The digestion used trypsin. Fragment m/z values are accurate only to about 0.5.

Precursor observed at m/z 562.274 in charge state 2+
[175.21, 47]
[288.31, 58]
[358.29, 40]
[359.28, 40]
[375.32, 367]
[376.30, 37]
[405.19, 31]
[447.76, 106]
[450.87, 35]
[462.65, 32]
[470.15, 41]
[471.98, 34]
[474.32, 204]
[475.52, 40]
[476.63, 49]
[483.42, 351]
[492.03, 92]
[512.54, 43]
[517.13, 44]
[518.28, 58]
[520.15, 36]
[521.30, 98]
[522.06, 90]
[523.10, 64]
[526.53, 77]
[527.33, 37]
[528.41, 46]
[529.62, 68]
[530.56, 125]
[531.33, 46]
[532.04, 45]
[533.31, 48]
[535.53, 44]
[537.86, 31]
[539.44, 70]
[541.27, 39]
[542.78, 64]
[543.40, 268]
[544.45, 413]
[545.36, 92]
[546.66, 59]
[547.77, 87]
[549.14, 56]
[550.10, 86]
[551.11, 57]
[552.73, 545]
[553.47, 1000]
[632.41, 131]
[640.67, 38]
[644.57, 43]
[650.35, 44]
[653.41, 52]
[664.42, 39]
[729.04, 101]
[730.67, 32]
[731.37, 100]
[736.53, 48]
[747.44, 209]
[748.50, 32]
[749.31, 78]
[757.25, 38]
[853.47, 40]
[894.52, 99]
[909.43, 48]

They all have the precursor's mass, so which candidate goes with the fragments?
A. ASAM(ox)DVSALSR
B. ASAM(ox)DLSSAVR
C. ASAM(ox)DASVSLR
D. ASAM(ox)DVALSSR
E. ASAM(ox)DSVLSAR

Answer: C

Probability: 99%
Peak annotations: 175.21: y1; 288.31: y2; 358.29: y3-NH3; 375.32: y3; 376.30: y3 M+1; 447.76: y8++; 474.32: y4; 483.42: y9++; 543.40: y5-H2O; 553.47: p-H2O++; 632.41: y6; 650.35: b7; 731.37: b8-H2O; 747.44: y7; 748.50: y7 M+1; 749.31: b8; 894.52: y8